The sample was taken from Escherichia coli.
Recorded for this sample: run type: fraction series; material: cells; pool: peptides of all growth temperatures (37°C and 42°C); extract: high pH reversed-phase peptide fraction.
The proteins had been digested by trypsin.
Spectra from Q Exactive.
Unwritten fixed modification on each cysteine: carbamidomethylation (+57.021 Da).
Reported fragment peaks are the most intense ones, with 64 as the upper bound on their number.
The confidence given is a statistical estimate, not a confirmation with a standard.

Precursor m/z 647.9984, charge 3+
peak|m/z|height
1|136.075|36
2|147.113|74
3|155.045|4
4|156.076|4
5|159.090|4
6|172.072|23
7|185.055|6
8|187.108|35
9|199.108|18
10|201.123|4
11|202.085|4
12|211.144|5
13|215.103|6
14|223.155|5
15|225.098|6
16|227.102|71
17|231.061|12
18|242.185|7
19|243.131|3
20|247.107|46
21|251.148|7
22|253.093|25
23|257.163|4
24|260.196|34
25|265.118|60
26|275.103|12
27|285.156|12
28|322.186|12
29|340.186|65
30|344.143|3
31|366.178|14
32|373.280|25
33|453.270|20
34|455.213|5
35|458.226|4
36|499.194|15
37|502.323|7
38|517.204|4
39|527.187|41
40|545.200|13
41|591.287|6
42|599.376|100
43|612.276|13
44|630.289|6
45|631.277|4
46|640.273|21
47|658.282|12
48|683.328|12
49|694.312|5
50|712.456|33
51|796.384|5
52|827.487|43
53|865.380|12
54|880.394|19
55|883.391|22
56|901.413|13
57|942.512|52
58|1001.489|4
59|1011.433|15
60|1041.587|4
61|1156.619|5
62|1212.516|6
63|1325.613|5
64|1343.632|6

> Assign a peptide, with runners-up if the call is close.
#1 EYDHIKDVN(deam)DLPELLK [99%]

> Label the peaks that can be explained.
147.11 (y1+), 260.20 (y2+), 373.28 (y3+), 502.32 (y4+), 599.38 (y5+), 712.46 (y6+), 827.49 (y7+), 942.51 (y8+), 1041.59 (y9+), 1156.62 (y10+), 545.20 (b4+), 658.28 (b5+), 901.41 (b7+), 242.19 (y2-H2O+), 275.10 (b2-H2O+), 527.19 (b4-H2O+), 640.27 (b5-H2O+), 883.39 (b7-H2O+), 1212.52 (b10-H2O+), 1325.61 (b11-H2O+), 265.12 (a2+), 517.20 (a4+), 630.29 (a5+), 187.11 (DV-CO internal), 199.11 (PE-CO internal), 211.14 (LP internal), 215.10 (DV internal), 223.16 (HI-CO internal), 225.10 (DH-CO internal), 227.10 (PE internal), 231.06 (N(deam)D internal), 243.13 (EL internal), 251.15 (HI internal), 253.09 (DH internal), 340.19 (LPE internal), 344.14 (N(deam)DL internal), 366.18 (DHI internal), 453.27 (LPEL internal), 455.21 (DLPE internal), 458.23 (KDVN(deam) internal), 136.08 (imm. Y)

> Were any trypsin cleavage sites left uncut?
The missed-cleavage count is 1, with no cut after K6.

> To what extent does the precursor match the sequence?
The calculated m/z equals 647.9983; accordingly, the error equals +0.1 ppm.